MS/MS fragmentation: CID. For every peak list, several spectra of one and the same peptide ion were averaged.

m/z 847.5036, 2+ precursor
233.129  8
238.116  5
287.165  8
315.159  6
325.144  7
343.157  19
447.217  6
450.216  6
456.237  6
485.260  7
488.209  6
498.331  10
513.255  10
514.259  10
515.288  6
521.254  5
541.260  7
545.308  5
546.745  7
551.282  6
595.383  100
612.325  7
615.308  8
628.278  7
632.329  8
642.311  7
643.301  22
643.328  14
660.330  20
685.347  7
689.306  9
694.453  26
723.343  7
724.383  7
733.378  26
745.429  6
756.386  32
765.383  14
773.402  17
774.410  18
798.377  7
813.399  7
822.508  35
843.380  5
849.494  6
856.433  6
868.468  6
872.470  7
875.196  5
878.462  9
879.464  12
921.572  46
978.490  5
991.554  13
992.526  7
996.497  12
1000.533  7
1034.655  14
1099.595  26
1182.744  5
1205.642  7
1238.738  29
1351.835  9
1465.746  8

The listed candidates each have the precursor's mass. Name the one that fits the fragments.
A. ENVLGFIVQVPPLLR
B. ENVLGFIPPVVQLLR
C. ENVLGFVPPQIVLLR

A (ENVLGFIVQVPPLLR). Matching b and y ions: 16 for A, 9 for B and 8 for C.

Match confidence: 99%
Peak annotations: 315.159 = a(3) | 325.144 = b(3)-H2O | 343.157 = b(3) | 456.237 = b(4) | 485.260 = a(5) | 498.331 = y(4) | 513.255 = b(5) | 595.383 = y(5) | 632.329 = a(6) | 642.311 = b(6)-H2O | 643.301 = b(6)-NH3 | 660.330 = b(6) | 694.453 = y(6) | 756.386 = b(7)-NH3 | 773.402 = b(7) | 822.508 = y(7) | 872.470 = b(8) | 921.572 = y(8) | 1000.533 = b(9) | 1034.655 = y(9) | 1099.595 = b(10) | 1238.738 = y(11) | 1351.835 = y(12)